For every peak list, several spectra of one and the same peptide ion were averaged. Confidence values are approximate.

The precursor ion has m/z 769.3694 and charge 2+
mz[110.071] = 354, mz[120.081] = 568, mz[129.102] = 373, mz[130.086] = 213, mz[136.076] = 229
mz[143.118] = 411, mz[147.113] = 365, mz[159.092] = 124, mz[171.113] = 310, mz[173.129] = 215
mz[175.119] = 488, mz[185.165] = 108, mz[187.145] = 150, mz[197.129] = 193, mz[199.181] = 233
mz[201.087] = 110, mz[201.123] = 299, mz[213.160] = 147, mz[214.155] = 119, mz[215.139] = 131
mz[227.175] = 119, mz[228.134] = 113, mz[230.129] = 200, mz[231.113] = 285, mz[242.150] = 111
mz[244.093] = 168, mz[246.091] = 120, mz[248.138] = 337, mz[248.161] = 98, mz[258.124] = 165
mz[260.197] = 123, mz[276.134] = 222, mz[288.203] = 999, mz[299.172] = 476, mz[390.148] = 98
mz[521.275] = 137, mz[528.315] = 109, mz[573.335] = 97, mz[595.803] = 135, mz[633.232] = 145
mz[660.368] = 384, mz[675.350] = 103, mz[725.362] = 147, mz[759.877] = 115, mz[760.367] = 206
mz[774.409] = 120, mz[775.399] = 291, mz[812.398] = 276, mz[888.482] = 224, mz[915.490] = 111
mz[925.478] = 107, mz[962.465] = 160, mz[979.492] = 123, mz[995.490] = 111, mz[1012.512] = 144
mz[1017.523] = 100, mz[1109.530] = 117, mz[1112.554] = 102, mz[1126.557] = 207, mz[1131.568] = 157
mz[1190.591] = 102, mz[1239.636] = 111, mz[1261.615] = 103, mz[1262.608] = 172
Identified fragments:
* 120.081 = Imm-F
* 175.119 = y1
* 248.138 = a2
* 258.124 = b2-H2O
* 276.134 = b2
* 288.203 = y2
* 390.148 = b3-NH3
* 573.335 = y5
* 633.232 = b5-NH3
* 660.368 = y6
* 760.367 = precursor-H2O^2
* 775.399 = y7
* 888.482 = y8
* 1017.523 = y9
* 1131.568 = y10
* 1262.608 = y11
Peptide: QFMNELN(+0.98)SGLDLR (99%)
Modifications: deamidation on N7
Formula: C65H104N18O23S
Calculated mass: 1536.7242 Da
Cleavages seen: 9 of 12
Protein match: Cytidine deaminase (cdd, P0ABF6)
Position in protein: 134-146
Protein's organism: Escherichia coli
Residues the ladder does not order: Q1-F2, G9-D11

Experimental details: The origin of the sample is Escherichia coli. Fragment ions were generated by HCD.